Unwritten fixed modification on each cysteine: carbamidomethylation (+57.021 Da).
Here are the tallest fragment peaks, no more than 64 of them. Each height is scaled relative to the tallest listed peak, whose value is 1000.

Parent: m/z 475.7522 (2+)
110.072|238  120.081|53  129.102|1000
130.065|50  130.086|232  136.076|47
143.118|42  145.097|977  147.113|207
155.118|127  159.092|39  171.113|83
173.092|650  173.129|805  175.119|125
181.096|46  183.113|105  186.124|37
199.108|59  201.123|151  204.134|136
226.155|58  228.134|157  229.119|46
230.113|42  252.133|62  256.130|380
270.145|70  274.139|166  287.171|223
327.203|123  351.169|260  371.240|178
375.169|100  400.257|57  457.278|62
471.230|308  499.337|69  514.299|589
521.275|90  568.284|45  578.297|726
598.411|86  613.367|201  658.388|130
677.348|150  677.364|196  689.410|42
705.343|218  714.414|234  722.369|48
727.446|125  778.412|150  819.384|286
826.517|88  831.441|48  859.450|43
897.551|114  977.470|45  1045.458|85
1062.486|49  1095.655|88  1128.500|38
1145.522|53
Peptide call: TATVGGIM[Oxidation]GK [99%]
Modifications: oxidation on M8
Calculated mass: 949.4903 Da
Mass error: -0.4 ppm
Bonds covered: 7 of 9
Precursor neutral mass: 949.490 Da
Peak annotations: 129.10 [y1-H2O]; 130.09 [y1-NH3]; 145.10 [a2]; 147.11 [y1]; 173.09 [b2]; 186.12 [y2-H2O]; 204.13 [y2]; 228.13 [internal GGI]; 256.13 [b3-H2O]; 274.14 [b3]; 287.17 [y3-CH4SO]; 327.20 [internal VGGI]; 351.17 [y3]; 375.17 [internal GGIM[Oxidation]]; 400.26 [y4-CH4SO]; 457.28 [y5-CH4SO]; 514.30 [y6-CH4SO]; 521.28 [y5]; 578.30 [y6]; 613.37 [y7-CH4SO]; 677.36 [y7]; 714.41 [y8-CH4SO]; 778.41 [y8]; 831.44 [y9-H2O]

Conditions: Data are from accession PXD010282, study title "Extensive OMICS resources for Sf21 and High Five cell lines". Organisms in this study: Spodoptera frugiperda and Trichoplusia ni. Sample conditions: strain: Sf21; material: cells; extract: tryptic peptides, high pH reversed-phase prefractionated; method: MaxQuant Andromeda peak list, HCD FTMS. Enzymatic digestion was performed using trypsin. Fragment m/z values are singly charged equivalents where a charge could be assigned, and as recorded otherwise.